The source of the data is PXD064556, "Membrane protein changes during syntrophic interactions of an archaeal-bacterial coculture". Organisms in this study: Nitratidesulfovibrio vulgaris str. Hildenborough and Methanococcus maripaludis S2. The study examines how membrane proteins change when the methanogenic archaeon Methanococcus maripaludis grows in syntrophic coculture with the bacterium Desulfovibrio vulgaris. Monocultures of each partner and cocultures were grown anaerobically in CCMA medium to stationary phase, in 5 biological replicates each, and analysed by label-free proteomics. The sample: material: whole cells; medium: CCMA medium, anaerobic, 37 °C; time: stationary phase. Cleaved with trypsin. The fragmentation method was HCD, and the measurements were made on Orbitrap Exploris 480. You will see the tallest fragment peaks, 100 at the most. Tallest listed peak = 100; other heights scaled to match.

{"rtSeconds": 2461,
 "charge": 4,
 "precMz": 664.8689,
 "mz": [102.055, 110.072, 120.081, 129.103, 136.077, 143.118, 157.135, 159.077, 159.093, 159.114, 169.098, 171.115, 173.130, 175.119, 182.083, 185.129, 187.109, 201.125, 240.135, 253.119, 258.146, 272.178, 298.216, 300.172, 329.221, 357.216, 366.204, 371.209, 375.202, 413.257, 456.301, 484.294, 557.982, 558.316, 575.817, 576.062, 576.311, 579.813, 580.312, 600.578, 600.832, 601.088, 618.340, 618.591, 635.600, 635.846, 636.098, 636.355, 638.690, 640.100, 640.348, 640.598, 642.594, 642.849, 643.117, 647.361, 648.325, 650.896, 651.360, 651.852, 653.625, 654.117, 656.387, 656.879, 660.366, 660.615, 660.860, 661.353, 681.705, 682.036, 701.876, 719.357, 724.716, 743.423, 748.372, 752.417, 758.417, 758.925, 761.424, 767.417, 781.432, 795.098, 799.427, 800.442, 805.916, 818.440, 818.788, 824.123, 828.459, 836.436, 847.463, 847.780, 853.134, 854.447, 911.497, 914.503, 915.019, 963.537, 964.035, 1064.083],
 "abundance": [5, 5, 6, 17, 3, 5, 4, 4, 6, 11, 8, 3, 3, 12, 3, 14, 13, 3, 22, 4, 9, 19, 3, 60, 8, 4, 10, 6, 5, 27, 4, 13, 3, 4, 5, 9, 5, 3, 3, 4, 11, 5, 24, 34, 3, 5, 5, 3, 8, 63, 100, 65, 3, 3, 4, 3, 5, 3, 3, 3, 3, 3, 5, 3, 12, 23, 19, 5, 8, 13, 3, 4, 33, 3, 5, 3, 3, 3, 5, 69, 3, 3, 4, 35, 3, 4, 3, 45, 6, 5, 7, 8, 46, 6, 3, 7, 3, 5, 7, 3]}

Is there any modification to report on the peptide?
No, none.

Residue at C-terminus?
Arginine, symbol R.

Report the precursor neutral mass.
The neutral mass is 2655.446 Da, from (m/z − 1.00728) × 4.

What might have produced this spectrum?
  VSAVKEELERLTLALREASGEAER (99%)

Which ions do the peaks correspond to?
y1 = 175.119, y3 = 375.202, y13++ = 701.876, y14++ = 758.417, y15+++ = 557.982, y17+++ = 638.690, y18+++ = 681.705, y19+++ = 724.716, y20+++ = 767.417, y21+++ = 800.442, y22+++ = 824.123, y22++++ = 618.340, y23+++ = 853.134, y23++++ = 640.100, b2 = 187.109, b3 = 258.146, b4 = 357.216, b21+++ = 761.424, b2-H2O = 169.098, b3-H2O = 240.135, a2 = 159.114, a4 = 329.221, parent-H2O++++ = 660.366, parent-NH3++++ = 660.615, int(LAL) = 298.216, immonium E = 102.055, y15+++ iso1 = 558.316, y22++++ iso1 = 618.591, y23++++ iso1 = 640.348, y23++++ iso2 = 640.598, parent-NH3++++ iso1 = 660.860, y18+++ iso1 = 682.036, y14++ iso1 = 758.925